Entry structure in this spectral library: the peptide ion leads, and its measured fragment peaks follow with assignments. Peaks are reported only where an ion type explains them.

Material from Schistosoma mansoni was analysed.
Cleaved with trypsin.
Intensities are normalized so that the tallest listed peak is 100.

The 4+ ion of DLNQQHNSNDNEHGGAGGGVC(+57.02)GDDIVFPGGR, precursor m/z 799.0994
229.119	3 b2,
243.109	3 int(NQ),
288.083	3 int(GDD),
289.162	4 y3,
333.086	11 int(C(+57.02)GD),
369.188	11 y4-NH3,
386.215	52 y4,
448.114	19 int(C(+57.02)GDD),
471.222	3 b4,
516.255	4 y5-NH3,
533.284	65 y5,
599.281	3 b5,
632.352	100 y6,
736.338	5 b6,
745.436	18 y7,
850.381	4 b7,
860.461	11 y8,
937.417	1 b8,
951.889	2 b19^2,
975.490	4 y9,
1001.425	4 b20^2,
1032.511	14 y10,
1051.457	2 b9,
1166.481	4 b10,
1192.547	5 y11,
1280.522	2 b11,
1392.534	1 b12-NH3,
1409.571	7 b12,
1731.703	1 b16,
1845.756	2 b18,
1902.771	17 b19,
1973.844	3 a20,
2001.843	13 b20
Confidence: very strong

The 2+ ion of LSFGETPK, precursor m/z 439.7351
70.066	10 immonium P,
74.061	2 immonium T,
84.045	4 immonium E-H2O,
84.081	8 immonium K-NH3,
86.097	100 immonium L/I,
102.056	2 immonium E,
120.081	21 immonium F,
129.103	9 y1-H2O,
130.087	3 y1-NH3,
147.113	5 y1,
173.129	17 a2,
201.124	9 b2,
226.155	4 y2-H2O,
244.166	27 y2,
288.120	2 int(GET),
334.142	1 int(FGE),
345.213	4 y3,
456.247	1 y4-H2O,
513.271	1 y5-H2O,
531.277	18 y5,
660.338	3 y6-H2O,
678.345	17 y6,
747.368	2 y7-H2O,
765.379	18 y7
Confidence: very strong